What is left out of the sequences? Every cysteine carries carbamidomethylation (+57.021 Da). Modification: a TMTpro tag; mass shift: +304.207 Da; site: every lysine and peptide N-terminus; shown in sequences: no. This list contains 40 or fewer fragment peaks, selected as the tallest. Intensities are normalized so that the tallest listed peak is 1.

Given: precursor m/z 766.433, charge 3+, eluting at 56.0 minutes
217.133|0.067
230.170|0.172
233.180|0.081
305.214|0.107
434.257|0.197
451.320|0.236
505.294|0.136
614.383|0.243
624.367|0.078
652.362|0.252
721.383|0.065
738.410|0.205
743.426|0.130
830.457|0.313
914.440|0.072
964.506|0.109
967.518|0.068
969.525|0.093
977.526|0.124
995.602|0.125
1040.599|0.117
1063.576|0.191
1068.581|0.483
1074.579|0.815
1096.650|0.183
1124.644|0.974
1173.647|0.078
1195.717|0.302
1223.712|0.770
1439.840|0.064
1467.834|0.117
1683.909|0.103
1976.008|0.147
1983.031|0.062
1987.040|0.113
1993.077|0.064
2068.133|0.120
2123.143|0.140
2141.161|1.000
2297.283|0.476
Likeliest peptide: EKEEVPFSEYK
Posterior probability: 0.99
PTMs: only the fixed ones | Calculated mass: 2296.2772 Da | Explained intensity: 58% | Backbone bonds with an ion: 9 of 10 | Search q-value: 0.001 | Protein: Microtubule-associated protein 2 (Map2, P15146) | Location: 1361-1371 | Protein's organism: Rattus norvegicus | Precursor neutral mass: 2296.277 Da | Order not fixed by the main ion series: K2-E3
Fragment ions:
451.320 y1
614.383 y2
743.426 y3
830.457 y4
977.526 y5
1074.579 y6
1173.647 y7
434.257 b1
995.602 b3
1124.644 b4
1223.712 b5
1467.834 b7
1683.909 b9
1096.650 a4
1195.717 a5
1439.840 a7
2297.283 prec
305.214 whole tag

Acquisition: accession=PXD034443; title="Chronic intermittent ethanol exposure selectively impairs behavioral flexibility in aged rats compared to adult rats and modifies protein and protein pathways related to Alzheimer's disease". Taxonomy: Rattus norvegicus. Experimental condition: material: hippocampus; time: young adult (8 weeks old at start); tmt mix: ethanol gavage and water gavage rats; fraction: 22. The digestion used trypsin. Spectra from Q Exactive HF.